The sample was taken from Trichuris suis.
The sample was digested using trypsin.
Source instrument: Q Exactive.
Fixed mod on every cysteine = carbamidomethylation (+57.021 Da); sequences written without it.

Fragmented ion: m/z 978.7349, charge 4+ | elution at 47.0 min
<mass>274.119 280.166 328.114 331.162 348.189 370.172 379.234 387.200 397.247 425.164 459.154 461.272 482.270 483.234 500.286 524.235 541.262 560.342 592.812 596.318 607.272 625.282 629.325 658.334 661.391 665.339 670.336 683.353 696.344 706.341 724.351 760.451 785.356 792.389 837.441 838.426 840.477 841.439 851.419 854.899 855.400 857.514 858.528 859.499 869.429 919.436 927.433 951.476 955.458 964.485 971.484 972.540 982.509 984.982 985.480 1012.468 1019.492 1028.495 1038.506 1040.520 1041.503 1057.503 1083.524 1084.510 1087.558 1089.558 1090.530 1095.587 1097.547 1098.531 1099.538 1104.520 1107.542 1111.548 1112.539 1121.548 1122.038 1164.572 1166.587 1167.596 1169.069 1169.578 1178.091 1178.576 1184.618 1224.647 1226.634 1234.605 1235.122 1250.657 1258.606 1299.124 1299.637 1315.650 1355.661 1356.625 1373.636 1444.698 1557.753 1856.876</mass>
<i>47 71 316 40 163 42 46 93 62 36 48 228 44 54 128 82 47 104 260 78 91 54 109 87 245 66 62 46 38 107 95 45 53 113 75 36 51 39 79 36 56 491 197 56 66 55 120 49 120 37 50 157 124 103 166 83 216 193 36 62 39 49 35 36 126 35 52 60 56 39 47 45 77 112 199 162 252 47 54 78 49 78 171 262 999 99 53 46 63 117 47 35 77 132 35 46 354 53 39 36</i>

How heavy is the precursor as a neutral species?
3910.910 Da, obtained as 4 × (m/z − 1.00728).

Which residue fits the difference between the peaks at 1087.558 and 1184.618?
The separation is 97.060, consistent with proline (P) at residue mass 97.053.

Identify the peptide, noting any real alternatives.
SGNKIEYYGVFDPHTFISWLLEMPDDPVTVINSK
Confidence in the match: 99%

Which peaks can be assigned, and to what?
mz,ion
274.119,SW internal
328.114,PDD internal
331.162,y3-NH3
348.189,y3
370.172,b4-NH3
387.200,b4
397.247,PVTV internal
425.164,PDDP internal
459.154,MPDD internal
461.272,y4
482.270,b5-H2O
483.234,PHTF internal
500.286,b5
524.235,PDDPV internal
560.342,y5
592.812,y11^2
596.318,PHTFI internal
625.282,PDDPVT internal
629.325,b6
658.334,y12^2
661.391,y6
683.353,PHTFIS internal
760.451,y7
792.389,b7
840.477,y8-NH3
854.899,b15^2
855.400,b15^2 iso1
857.514,y8
919.436,b16-H2O^2
955.458,b8
972.540,y9
984.982,b17^2
985.480,b17^2 iso1
1012.468,b9
1019.492,b18-H2O^2
1028.495,b18^2
1084.510,b28^3
1087.558,y10
1111.548,b10
1112.539,b19-H2O^2
1121.548,b19^2
1166.587,y11-H2O
1167.596,y11-NH3
1169.069,b20-H2O^2
1169.578,b20-NH3^2
1178.091,b20^2
1184.618,y11
1234.605,b21^2
1258.606,b11
1299.124,b22^2
1299.637,b22^2 iso1
1315.650,y12
1355.661,b23-H2O^2
1356.625,b12-NH3
1373.636,b12
1444.698,y13
1557.753,y14